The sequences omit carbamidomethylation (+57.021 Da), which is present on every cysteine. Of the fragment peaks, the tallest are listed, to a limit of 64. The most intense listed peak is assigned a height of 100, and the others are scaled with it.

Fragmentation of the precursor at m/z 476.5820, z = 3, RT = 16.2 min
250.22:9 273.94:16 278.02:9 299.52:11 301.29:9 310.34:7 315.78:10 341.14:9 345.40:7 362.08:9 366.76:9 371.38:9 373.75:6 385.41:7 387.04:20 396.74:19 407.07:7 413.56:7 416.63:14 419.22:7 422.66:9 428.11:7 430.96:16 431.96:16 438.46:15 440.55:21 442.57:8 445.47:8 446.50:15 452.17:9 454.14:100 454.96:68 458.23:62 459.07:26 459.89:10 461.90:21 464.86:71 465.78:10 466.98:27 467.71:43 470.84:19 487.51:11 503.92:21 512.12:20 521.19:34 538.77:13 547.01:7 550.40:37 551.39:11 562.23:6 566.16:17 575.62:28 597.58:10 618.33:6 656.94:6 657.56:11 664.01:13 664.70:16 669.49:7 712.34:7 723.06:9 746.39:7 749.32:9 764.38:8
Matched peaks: 278.02 = b2+ | 373.75 = b6-H2O++ | 387.04 = y3+ | 396.74 = y6++ | 454.14 = y7++ | 470.84 = precursor-H2O+++ | 521.19 = b4+ or b8++ | 550.40 = y4+ | 551.39 = y4+ iso1 | 657.56 = y10++ | 746.39 = b6-H2O+ | 764.38 = b6+
Rank 1: NYKN[Deamidated]DKNYLVR
ID confidence: moderate, 75%
Close rivals: N[Deamidated]YKNDKNYLVR, very low, 15%
Localization is not certain.
Protein's organism: Lactiplantibacillus plantarum
Precursor neutral mass: 1426.724 Da

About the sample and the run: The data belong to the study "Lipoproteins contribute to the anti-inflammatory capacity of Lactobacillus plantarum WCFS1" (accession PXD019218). Material from Lactiplantibacillus plantarum WCFS1 was analysed. Conditions of this sample: strain: WCFS1; material: culture supernatant proteins; medium: chemically defined medium; extract: TCA precipitation, SDS-PAGE gel slices; genotype: lgt deletion mutant; fraction: gel slice 1. Protease: trypsin. The fragmentation method was CID, and the measurements were made on LTQ Orbitrap. Fragment masses are of low resolution, good to about 0.5 m/z.